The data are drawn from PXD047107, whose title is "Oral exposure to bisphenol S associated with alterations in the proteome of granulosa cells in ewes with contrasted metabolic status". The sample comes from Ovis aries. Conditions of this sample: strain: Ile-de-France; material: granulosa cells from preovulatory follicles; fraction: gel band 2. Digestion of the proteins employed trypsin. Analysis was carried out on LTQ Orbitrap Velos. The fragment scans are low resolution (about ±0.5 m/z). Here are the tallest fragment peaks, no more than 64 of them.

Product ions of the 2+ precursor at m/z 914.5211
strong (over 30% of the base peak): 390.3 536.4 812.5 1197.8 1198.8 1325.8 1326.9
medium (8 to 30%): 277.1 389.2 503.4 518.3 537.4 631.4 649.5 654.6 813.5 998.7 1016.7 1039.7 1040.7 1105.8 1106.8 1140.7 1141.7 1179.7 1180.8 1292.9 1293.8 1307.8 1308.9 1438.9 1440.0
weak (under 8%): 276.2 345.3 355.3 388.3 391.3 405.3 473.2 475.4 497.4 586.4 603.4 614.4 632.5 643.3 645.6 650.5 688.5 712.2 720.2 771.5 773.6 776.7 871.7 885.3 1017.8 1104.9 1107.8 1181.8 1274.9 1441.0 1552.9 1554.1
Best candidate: LYLIQGTQVYIFLTR, probability 0.99
Mods: none | Formula: C88H138N20O22 | Bond coverage: 11 of 14 | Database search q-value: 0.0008 | Precursor neutral mass: 1827.028 Da | Order not shown by the fragments: L1-Y2, Q8-V9, T14-R15
Identified fragments:
- 276.2: y2
- 277.1: b2
- 389.2: y3
- 390.3: b3
- 391.3: b3 iso1
- 475.4: a4
- 503.4: b4
- 518.3: y4-H2O
- 536.4: y4
- 537.4: y4 iso1
- 603.4: a5
- 614.4: b5-NH3
- 631.4: b5
- 649.5: y5
- 650.5: y5 iso1
- 654.6: y11-H2O^2+
- 688.5: b6
- 720.2: y12^2+
- 771.5: b7-H2O
- 776.7: y13^2+
- 812.5: y6
- 813.5: y6 iso1
- 998.7: b9-H2O
- 1016.7: b9
- 1017.8: b9 iso1
- 1039.7: y8
- 1040.7: y8 iso1
- 1140.7: y9
- 1141.7: y9 iso1
- 1179.7: b10
- 1180.8: b10 iso1
- 1197.8: y10
- 1198.8: y10 iso1
- 1274.9: b11-H2O
- 1292.9: b11
- 1293.8: b11 iso1
- 1307.8: y11-H2O
- 1325.8: y11
- 1326.9: y11 iso1
- 1438.9: y12
- 1440.0: b12
- 1441.0: b12 iso1
- 1552.9: b13
- 1554.1: b13 iso1